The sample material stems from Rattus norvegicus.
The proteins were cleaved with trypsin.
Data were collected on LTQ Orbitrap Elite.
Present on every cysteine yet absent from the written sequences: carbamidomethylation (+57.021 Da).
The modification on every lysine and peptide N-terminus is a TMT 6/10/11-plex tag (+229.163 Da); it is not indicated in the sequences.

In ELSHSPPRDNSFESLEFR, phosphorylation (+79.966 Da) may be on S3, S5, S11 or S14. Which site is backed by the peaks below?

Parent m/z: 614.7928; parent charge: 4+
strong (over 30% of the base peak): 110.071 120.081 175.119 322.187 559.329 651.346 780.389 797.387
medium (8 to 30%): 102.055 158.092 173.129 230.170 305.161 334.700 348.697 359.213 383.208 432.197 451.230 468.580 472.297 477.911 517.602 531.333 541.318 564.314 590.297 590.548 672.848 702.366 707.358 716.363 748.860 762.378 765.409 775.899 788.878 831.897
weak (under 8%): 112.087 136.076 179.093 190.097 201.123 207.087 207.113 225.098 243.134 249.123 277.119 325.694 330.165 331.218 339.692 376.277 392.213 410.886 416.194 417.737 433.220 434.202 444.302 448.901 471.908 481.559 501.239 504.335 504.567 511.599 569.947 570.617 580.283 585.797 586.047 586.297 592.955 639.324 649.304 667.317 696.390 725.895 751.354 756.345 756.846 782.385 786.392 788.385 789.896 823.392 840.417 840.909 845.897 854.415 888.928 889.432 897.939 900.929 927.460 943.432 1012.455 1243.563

Answer: S5 (ELSHS[Phospho]PPRDNSFESLEFR). b4^2 at 348.697, b3 at 559.329 and b4 at 696.390 can be explained by S5 but not by S3. Supporting ion data: b5^2 at 432.197, y12^2 at 748.860 and y13^2 at 797.387. Fit: S5, not S11. Agreement with y5 at 651.346, y6 at 780.389 and y13^2 at 797.387 is found for S5 but not for S14.

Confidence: 0.99
Assignments:
102.055  Imm-E
110.071  Imm-H
112.087  Imm-R-17
120.081  Imm-F
158.092  y1-17
173.129  int LS-28
175.119  y1
201.123  int LS
207.087  int SH-18
225.098  int SH
230.170  cleaved tag
243.134  int LE
249.123  int FE-28
277.119  int FE
305.161  y2-17
322.187  y2
330.165  int ESL
331.218  a1
339.692  b4-18^2
348.697  b4^2
359.213  b1
383.208  b5-98^2
432.197  b5^2
433.220  y3-18
434.202  y3-17
444.302  a2
451.230  y3
472.297  b2
481.559  b10^3
531.333  a3
541.318  b3-18
559.329  b3
564.314  y4
580.283  int PPRDN
590.297  precursor-98^4
590.548  precursor-98^4 13C
651.346  y5
667.317  int PPRDNS
672.848  b10-98^2
696.390  b4
716.363  b11-98^2
748.860  y12^2
756.345  b11-18^2
756.846  b11-18^2 13C
762.378  y6-18
765.409  b5-98
780.389  y6
788.385  y13-18^2
788.878  y13-17^2
789.896  b12-98^2
797.387  y13^2
831.897  y14-98^2
854.415  b13-98^2
897.939  b14-98^2
927.460  y7
1243.563  y10